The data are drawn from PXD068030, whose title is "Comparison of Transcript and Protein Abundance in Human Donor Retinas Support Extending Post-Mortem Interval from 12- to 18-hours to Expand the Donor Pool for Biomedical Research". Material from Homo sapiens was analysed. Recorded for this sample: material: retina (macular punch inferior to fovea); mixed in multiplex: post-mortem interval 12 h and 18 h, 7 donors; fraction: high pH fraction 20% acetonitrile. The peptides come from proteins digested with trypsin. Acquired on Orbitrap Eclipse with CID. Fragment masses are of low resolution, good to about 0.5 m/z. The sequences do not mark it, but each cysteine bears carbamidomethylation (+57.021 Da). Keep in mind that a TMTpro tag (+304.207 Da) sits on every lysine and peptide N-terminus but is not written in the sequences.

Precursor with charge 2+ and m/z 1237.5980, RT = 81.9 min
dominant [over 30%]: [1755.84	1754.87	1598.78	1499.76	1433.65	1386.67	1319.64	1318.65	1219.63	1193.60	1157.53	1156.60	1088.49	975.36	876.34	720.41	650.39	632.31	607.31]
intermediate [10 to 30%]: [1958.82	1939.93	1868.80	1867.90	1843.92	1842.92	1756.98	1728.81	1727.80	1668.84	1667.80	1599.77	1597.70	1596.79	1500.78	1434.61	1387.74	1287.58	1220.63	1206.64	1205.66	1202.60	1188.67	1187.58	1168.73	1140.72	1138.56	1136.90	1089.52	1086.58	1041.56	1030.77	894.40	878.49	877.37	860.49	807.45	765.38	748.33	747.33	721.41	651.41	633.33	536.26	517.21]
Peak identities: y4 (517.21), b2 (536.26), b3 (607.31), y5 (632.31), y5 isotope (633.33), b4 (720.41), b4 isotope (721.41), y6 (747.33), y6 isotope (748.33), b5 (807.45), b6-H2O (860.49), y7 (876.34), y7 isotope (877.37), b6 (878.49), y8 (975.36), b7 (1041.56), y9 (1088.49), y9 isotope (1089.52), b8-H2O (1138.56), b8 (1156.60), b8 isotope (1157.53), y10 (1187.58), y10 isotope (1188.67), b9 (1287.58), y11 (1318.65), y11 isotope (1319.64), b10 (1386.67), b10 isotope (1387.74), y12 (1433.65), y12 isotope (1434.61), b11 (1499.76), b11 isotope (1500.78), y13 (1596.79), y13 isotope (1597.70), b12 (1598.78), b12 isotope (1599.77), y14 (1667.80), y14 isotope (1668.84), b13 (1727.80), b13 isotope (1728.81), y15 (1754.87), y15 isotope (1755.84), b14 (1842.92), b14 isotope (1843.92), y16 (1867.90), y16 isotope (1868.80), b15-H2O (1939.93)
Interpretation: CAALSAYDMVLVEDDEVNR
Estimated confidence: 0.99
Precursor mass error: +1.0 ppm
Explained intensity: 75%
Cleavages seen: 14 of 18
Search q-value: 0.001
From protein: Guanine nucleotide-binding protein G(t) subunit alpha-2 (GNAT2, P19087)
Protein positions: 224-242
Protein's organism: Homo sapiens
Peptide ends: one end was not made by the enzyme
Residues the ladder does not order: C1-A2, E16-R19